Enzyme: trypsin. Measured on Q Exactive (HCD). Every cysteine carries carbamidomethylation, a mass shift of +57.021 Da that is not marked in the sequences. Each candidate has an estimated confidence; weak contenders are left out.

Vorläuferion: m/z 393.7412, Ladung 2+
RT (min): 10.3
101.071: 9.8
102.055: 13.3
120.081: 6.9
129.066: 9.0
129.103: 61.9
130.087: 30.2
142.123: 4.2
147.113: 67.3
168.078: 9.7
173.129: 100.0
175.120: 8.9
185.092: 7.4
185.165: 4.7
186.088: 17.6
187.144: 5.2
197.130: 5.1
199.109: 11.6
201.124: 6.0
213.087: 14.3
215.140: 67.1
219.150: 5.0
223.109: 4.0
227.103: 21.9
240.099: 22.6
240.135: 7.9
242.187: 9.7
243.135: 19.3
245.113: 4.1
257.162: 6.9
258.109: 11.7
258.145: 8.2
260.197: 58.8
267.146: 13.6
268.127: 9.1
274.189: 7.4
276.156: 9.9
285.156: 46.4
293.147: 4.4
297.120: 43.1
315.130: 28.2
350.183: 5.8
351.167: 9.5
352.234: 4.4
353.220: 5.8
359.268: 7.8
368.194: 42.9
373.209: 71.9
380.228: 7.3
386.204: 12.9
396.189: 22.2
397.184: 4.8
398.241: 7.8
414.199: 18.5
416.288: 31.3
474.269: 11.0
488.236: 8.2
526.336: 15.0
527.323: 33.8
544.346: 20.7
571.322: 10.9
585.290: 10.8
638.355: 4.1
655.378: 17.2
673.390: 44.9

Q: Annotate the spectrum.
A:
147.113,y1+ +K
260.197,y2+ +I
359.268,y3+ +V
416.288,y4+ +G
544.346,y5+ +Q
673.390,y6+ +E
243.135,b2+ +IE
129.103,y1-H2O+
130.087,y1-NH3+
242.187,y2-H2O+
527.323,y5-NH3+
655.378,y6-H2O+
215.140,a2+
285.156,internal QGV
297.120,internal EQG-H2O
315.130,internal EQG
398.241,internal QGVI
414.199,internal EQGV
101.071,imm(Q)
102.055,imm(E)

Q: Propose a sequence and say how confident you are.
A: IEQGVIK
Match confidence: 99%